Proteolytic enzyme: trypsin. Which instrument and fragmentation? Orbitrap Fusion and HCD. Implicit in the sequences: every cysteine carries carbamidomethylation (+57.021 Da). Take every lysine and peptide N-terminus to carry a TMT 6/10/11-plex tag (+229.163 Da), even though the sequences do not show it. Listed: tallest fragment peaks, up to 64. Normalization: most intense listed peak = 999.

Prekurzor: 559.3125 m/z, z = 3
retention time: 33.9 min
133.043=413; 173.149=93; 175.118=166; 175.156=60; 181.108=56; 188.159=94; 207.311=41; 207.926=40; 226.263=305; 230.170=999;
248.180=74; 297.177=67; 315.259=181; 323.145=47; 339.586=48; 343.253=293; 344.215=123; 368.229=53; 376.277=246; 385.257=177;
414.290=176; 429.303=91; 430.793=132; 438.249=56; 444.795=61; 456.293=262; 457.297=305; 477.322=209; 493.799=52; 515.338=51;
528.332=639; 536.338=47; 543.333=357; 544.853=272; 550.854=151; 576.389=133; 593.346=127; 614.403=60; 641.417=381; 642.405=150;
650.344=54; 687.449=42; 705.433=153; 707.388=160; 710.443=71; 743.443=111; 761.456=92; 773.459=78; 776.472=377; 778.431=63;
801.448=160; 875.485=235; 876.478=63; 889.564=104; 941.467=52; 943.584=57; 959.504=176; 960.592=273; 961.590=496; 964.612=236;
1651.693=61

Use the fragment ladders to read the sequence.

Precursor at m/z 559.3125 and 3+, hence neutral mass 1674.916 Da.

y series, C-terminal end first, starting from the mass of water plus a proton (19.018):
y1 175.118: +156.100 = R
y3 385.257: +210.139 = a mass that would fit L/I + P
y4 456.293: +71.036 = A
y5 593.346: +137.053 = H
y6 707.388: +114.042 = N
y7 778.431: +71.043 = A
y8 875.485: +97.054 = P
MH+ - last y ion: 800.44 = an unassigned stretch

b ladder as read from the N-terminus, with a proton (1.007) as the base:
b1 344.215: +343.208 = N with the terminal +229.16
b2 457.297: +113.082 = L/I
b3 528.332: +71.035 = A
b4 641.417: +113.085 = L/I
b5 801.448: +160.031 = C(+57.02)

Together the steps give NLALCPANHA[210.139 Da]R, with each open stretch written as its mass. Leu and Ile weigh the same, so both are written L.

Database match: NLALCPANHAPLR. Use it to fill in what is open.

210.139: PL, 210.137 by calculation
Calculated mass 1674.919 Da; observed 1674.916 Da.

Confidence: firm
Marked peaks: 175.118 [y1 +R], 385.257 [y3 +PL], 456.293 [y4 +A], 593.346 [y5 +H], 297.177 [y5++], 707.388 [y6 +N], 778.431 [y7 +A], 875.485 [y8 +P], 438.249 [y8++], 344.215 [b1 +N], 457.297 [b2 +L], 528.332 [b3 +A], 641.417 [b4 +L], 801.448 [b5 +C], 368.229 [y3-NH3], 429.303 [a2], 773.459 [a5], 323.145 [internal-ANH], 133.043 [imm C(cam)], 230.170 [cleaved tag]